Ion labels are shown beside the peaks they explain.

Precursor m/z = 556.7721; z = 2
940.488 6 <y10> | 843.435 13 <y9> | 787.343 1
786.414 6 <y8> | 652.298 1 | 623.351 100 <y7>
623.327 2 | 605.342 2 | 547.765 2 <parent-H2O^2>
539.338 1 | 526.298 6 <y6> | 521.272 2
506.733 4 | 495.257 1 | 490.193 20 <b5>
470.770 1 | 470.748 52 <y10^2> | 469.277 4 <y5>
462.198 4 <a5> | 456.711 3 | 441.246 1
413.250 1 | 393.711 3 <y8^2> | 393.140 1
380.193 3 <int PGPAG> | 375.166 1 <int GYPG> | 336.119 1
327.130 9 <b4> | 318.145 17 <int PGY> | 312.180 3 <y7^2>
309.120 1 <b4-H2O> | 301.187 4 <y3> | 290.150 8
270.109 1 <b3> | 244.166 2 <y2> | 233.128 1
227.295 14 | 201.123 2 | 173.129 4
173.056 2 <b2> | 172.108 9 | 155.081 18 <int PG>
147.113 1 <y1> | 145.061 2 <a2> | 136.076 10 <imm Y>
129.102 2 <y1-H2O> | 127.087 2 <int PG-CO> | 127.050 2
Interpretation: GDPGYPGPAGPK
Estimated probability: 99%
Lower-ranked matches: none found
Bond coverage: 9 of 11
Protein's organism: Homo sapiens

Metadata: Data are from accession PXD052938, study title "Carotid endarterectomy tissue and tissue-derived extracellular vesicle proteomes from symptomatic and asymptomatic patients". Sampled organism(s): Homo sapiens. The enzyme used for digestion was trypsin. Fragmentation by HCD; spectra measured on Orbitrap Exploris 480.